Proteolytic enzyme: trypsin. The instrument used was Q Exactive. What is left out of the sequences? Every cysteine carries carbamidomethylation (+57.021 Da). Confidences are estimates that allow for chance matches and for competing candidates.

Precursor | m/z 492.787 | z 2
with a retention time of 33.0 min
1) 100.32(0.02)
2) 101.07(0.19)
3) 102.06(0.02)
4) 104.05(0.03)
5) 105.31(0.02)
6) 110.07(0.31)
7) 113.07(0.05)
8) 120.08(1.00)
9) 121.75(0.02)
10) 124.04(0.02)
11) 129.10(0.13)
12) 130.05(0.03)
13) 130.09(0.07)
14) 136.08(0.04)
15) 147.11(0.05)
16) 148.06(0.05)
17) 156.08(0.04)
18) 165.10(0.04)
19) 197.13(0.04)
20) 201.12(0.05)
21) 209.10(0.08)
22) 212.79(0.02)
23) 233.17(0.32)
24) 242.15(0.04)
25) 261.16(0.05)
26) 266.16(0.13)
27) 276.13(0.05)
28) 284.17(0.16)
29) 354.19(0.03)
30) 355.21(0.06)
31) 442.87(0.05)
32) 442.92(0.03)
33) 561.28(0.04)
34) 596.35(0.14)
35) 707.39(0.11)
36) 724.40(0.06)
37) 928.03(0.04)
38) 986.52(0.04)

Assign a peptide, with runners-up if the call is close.
LFQLQAHK
Reliability: confident

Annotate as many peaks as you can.
147.11 is y1, 284.17 is y2, 355.21 is y3, 596.35 is y5, 724.40 is y6, 261.16 is b2, 129.10 is y1-H2O, 130.09 is y1-NH3, 266.16 is y2-H2O, 707.39 is y6-NH3, 354.19 is y6-NH3(2+), 233.17 is a2, 209.10 is int(AH), 242.15 is int(QL), 276.13 is int(FQ), 101.07 is immonium Q, 110.07 is immonium H, 120.08 is immonium F

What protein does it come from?
MFS transporter, AGZA family, xanthine/uracil permease (HMPREF9195_00191, A0AA87NNU5, Treponema medium), residues 4 to 11.